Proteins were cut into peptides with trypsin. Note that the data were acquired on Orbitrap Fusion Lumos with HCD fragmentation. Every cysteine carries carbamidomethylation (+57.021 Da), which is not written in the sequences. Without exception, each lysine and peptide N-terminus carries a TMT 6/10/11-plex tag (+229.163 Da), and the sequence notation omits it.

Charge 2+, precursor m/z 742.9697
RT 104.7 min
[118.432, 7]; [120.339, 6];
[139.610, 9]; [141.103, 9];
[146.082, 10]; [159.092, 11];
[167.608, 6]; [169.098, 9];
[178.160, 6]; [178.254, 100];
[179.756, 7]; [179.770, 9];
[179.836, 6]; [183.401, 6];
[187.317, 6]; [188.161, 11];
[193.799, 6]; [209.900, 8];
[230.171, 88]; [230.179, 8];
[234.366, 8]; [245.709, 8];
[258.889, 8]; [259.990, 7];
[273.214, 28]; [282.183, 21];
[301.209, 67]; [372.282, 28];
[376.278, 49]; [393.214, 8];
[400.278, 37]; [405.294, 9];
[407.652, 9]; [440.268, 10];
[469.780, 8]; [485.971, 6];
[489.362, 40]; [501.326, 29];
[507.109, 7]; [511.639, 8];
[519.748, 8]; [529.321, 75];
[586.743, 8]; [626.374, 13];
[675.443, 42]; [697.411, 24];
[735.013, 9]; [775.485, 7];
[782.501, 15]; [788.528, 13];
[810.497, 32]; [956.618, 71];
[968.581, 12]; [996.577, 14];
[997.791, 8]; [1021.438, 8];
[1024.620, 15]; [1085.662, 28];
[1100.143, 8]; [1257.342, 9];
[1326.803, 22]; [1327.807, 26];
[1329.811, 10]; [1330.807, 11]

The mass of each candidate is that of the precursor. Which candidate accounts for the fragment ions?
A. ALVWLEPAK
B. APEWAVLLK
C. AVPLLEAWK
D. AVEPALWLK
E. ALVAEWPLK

Candidate D. b and y ions matched to peaks: 2 for A, 4 for B, 4 for C, 13 for D and 4 for E.

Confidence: near certain, 99%
Annotation: int(PA-CO) (141.103); immonium W (159.092); int(PA) (169.098); whole tag (230.171); a1 (273.214); int(PAL) (282.183); b1 (301.209); a2 (372.282); y1 (376.278); b2 (400.278); y2 (489.362); a3 (501.326); b3 (529.321); b4 (626.374); y3 (675.443); b5 (697.411); a6 (782.501); y4 (788.528); b6 (810.497); y6 (956.618); a7 (968.581); b7 (996.577); y7 (1085.662)